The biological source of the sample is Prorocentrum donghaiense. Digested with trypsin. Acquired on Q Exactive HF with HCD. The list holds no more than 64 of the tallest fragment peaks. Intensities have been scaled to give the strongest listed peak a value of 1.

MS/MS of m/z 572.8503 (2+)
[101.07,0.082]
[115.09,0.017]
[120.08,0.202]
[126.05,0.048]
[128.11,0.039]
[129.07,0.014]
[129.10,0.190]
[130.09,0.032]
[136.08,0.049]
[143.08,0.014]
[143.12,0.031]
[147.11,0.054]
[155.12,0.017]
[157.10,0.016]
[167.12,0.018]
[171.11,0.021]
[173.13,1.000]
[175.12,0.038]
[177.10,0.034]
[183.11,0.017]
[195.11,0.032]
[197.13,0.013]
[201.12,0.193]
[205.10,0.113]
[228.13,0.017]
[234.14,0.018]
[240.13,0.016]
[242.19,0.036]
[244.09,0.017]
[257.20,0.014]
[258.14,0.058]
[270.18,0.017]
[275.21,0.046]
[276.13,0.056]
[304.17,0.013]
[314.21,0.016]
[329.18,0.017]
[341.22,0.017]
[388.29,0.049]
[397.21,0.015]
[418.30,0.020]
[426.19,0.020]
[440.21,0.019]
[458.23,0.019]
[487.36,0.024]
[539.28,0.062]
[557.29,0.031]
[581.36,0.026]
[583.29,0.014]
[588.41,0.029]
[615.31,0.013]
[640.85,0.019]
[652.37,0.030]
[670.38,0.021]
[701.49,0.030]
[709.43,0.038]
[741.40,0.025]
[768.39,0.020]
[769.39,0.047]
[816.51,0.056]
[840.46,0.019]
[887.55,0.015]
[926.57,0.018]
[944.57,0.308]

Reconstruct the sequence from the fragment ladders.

The precursor at m/z 572.8503, charge 2+, has a neutral mass of 1143.686 Da.

The y series goes from the C-terminus, and its starting value is water plus a proton (19.018):
y1 147.11: +128.09 = K
y2 275.21: +128.10 = K
y3 388.29: +113.08 = L/I
y4 487.36: +99.07 = V
y5 588.41: +101.05 = T
y6 701.49: +113.08 = L/I
y7 816.51: +115.02 = D
y8 887.55: +71.04 = A
y9 944.57: +57.02 = G
From the final y ion to the whole peptide (MH+): 200.12 = a gap (could be L/I + S, or T + V, in either order)

The b-ion series, read from the N-terminus, with a start of 1.007 (one proton):
b2 201.12: +200.11 = a gap (could be L/I + S, or T + V, in either order)
b3 258.14: +57.02 = G
b4 329.18: +71.04 = A
b6 557.29: +228.11 = a gap (could be D + L/I, or E + V, or M + P, in either order)

Sequence with mass gaps: [200.11]GADLTVLKK. Mass does not tell L from I, so L stands for either.

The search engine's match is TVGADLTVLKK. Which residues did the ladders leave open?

200.11: TV, 200.116 by calculation
Total: 1143.686 Da calculated, 1143.686 Da from the precursor.

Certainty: 0.99
Assignments:
147.11: y1 +K
275.21: y2 +K
388.29: y3 +L
487.36: y4 +V
588.41: y5 +T
701.49: y6 +L
816.51: y7 +D
887.55: y8 +A
944.57: y9 +G
201.12: b2 +TV
258.14: b3 +G
329.18: b4 +A
557.29: b6 +DL
129.10: y1-H2O
130.09: y1-NH3
257.20: y2-H2O
926.57: y9-H2O
183.11: b2-H2O
240.13: b3-H2O
426.19: b5-H2O
539.28: b6-H2O
173.13: a2
101.07: internal-GA-CO
129.07: internal-GA
157.10: internal-VG
228.13: internal-VGA
242.19: internal-LK
244.09: internal-GAD
314.21: internal-LTV